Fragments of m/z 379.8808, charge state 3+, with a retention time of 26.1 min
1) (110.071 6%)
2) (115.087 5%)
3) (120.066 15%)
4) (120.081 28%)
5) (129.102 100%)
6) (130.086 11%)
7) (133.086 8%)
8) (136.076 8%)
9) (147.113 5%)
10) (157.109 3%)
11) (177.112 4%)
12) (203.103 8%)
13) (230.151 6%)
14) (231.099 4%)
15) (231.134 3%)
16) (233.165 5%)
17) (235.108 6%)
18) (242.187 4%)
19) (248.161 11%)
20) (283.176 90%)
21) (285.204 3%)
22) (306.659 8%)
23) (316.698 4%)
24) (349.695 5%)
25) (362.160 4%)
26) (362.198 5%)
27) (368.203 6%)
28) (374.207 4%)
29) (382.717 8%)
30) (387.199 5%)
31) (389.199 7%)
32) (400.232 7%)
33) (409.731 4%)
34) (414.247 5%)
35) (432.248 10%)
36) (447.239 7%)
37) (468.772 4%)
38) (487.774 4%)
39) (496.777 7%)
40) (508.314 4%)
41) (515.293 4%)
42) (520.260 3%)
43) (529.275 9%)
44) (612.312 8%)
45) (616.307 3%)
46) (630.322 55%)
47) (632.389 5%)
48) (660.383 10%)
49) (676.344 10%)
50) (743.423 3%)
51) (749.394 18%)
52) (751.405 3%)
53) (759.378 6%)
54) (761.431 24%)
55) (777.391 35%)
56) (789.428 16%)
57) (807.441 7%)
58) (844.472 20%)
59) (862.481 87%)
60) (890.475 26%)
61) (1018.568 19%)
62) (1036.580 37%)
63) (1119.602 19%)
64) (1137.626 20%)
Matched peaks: a7 (862.481), b5 (630.322), y8 (1036.580), b6 (777.391), Imm-F (120.081), b7 (890.475), precursor (1137.626), b8 (1018.568), a6 (749.394), y1 (120.066), y2 (248.161), int(ERKD) (529.275), a2 (203.103), b5-H2O (612.312), b5-H2O 2+ (306.659), int(RKD) (400.232), b6 2+ (389.199), y2-H2O (230.151), b6-H2O (759.378), b3 (387.199), int(ERK) (414.247), b2 (231.099), y4 (508.314), b4 (515.293), precursor-NH3 3+ (374.207), y2-NH3 (231.134)
Best candidate: TERKDFIKT 99%
Modified residues: none; Monoisotopic mass: 1136.6190 Da; Cleavages seen: 8 of 8; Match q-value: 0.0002; Protein: Protein DEK (DEK, P35659); Protein positions: 360-368; Measured neutral mass: 1136.621 Da; Order taken from the database: none

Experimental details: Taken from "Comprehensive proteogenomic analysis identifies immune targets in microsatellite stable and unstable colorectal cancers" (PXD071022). The sample was prepared from Homo sapiens. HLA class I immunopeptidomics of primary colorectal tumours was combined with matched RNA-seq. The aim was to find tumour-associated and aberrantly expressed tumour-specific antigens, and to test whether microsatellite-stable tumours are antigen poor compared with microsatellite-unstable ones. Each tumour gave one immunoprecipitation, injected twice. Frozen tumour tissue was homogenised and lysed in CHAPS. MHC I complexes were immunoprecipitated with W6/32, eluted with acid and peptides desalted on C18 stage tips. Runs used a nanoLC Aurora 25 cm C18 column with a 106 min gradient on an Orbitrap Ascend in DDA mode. Recorded for this sample: material: primary tumor tissue (large intestine); clinical group: mucinous adenocarcinoma; extract: HLA class I peptides (W6/32 immunoprecipitation). No protease digestion was performed before the peptides were measured. The measurements were made on Orbitrap Ascend.